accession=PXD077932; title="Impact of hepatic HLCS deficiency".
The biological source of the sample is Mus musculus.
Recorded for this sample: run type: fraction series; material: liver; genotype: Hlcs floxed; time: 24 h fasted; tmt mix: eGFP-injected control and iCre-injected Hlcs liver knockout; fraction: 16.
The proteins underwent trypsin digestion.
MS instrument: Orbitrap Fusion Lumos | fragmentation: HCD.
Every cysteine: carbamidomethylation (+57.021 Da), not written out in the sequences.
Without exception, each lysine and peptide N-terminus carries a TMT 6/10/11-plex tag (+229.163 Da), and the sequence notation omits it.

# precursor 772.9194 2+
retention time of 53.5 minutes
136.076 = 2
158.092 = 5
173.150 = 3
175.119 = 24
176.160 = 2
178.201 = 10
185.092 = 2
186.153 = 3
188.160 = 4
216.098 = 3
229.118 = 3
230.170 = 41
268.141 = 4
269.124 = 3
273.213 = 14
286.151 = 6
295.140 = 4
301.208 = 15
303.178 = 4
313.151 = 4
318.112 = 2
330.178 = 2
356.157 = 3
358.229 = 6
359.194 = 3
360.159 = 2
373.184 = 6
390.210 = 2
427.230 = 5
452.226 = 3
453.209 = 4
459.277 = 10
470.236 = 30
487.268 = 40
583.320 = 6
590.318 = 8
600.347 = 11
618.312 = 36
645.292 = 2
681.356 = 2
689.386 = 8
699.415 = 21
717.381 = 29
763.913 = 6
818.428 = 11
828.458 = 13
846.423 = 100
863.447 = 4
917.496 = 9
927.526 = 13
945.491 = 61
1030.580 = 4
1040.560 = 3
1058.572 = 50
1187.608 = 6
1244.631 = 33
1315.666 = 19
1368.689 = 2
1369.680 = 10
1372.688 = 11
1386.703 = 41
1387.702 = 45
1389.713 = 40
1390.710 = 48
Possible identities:
1. AGEMVEVLPSQR - 0.99
Mods: only the fixed ones
Molecular formula: C63[13C]4H114N17[15N]O21S
Precursor error: +0.7 ppm
Share of listed intensity explained: 70%
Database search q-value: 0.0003
Source protein: SEC14-like protein 4 (Sec14l4, Q8R0F9)
Position in protein: 330-341
Taxon: Mus musculus
Fragment ions: 158.09 y1-NH3+; 175.12 y1+; 185.09 internal PS; 216.10 internal SQ; 229.12 internal VE; 230.17 cleaved tag; 273.21 a1+; 286.15 y2-NH3+; 295.14 internal PSQ-H2O; 301.21 b1+; 303.18 y2+; 313.15 internal PSQ; 318.11 internal GEM; 358.23 b2+; 360.16 internal EMV; 373.18 y3-NH3+; 390.21 y3+; 459.28 a3+; 470.24 y4-NH3+; 487.27 b3+; 583.32 y5-NH3+; 590.32 a4+; 600.35 y5+; 618.31 b4+; 689.39 a5+; 699.42 y6+; 717.38 b5+; 763.91 p-H2O++; 818.43 a6+; 828.46 y7+; 846.42 b6+; 917.50 a7+; 927.53 y8+; 945.49 b7+; 1030.58 a8+; 1040.56 b8-H2O+; 1058.57 b8+; 1187.61 y10+; 1244.63 y11+